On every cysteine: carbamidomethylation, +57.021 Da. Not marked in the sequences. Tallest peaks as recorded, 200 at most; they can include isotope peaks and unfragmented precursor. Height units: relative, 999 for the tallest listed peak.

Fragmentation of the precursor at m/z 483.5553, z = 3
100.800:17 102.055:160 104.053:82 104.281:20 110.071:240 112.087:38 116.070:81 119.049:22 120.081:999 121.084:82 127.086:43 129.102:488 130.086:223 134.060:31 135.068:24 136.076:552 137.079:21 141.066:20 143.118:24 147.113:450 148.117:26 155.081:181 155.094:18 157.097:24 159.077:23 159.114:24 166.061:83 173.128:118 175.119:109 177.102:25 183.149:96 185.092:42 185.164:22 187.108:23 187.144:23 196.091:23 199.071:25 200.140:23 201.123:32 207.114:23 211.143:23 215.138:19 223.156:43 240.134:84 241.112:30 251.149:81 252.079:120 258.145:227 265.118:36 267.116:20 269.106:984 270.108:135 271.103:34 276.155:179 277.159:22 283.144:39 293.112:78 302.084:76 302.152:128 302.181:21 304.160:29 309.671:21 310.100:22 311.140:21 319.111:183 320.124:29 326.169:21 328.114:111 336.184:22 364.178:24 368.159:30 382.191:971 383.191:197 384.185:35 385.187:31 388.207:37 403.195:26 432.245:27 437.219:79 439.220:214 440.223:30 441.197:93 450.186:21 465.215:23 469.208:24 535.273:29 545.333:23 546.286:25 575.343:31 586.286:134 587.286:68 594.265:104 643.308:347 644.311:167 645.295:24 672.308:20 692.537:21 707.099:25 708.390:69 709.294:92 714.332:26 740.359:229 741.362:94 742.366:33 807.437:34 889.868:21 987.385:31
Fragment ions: y1 = 147.113, y2 = 276.155, y3 = 439.220, y4 = 586.286, y5 = 643.308, y6 = 740.359, b2 = 269.106, b3 = 382.191, b5 = 594.265, b6 = 709.294, y1-H2O = 129.102, y1-NH3 = 130.086, y2-H2O = 258.145, b3-H2O = 364.178, a2 = 241.112, internal-PG-CO = 127.086, internal-PG = 155.081, internal-IP-CO = 183.149, internal-IP = 211.143, internal-HI-CO = 223.156, internal-HI = 251.149, internal-YE-CO = 265.118, internal-DPG = 270.108, internal-FY-CO = 283.144, internal-YE = 293.112, internal-PGF = 302.152, internal-FY = 311.140, internal-IPD = 326.169, internal-PDD = 328.114, internal-GFY = 368.159, internal-IPDD = 441.197, internal-PGFY = 465.215, imm. E = 102.055, imm. M = 104.053, imm. H = 110.071, imm. F = 120.081, imm. Y = 136.076, imm. F 13C = 121.084, imm. Y 13C = 137.079, y1 13C = 148.117, y2 13C = 277.159, b3 13C = 383.191, y3 13C = 440.223, y4 13C = 587.286, y5 13C = 644.311, y6 13C = 741.362, y6 13C2 = 742.366
Putative IDs:
- MHIPDDPGFYEK | almost certain, 99%
PTMs: none
Mass error: -0.1 ppm
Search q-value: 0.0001
Measured neutral mass: 1447.644 Da
Order not shown by the fragments: M1-H2, P4-D5

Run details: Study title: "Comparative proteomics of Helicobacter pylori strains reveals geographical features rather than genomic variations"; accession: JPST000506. Proteins were proteolysed with trypsin.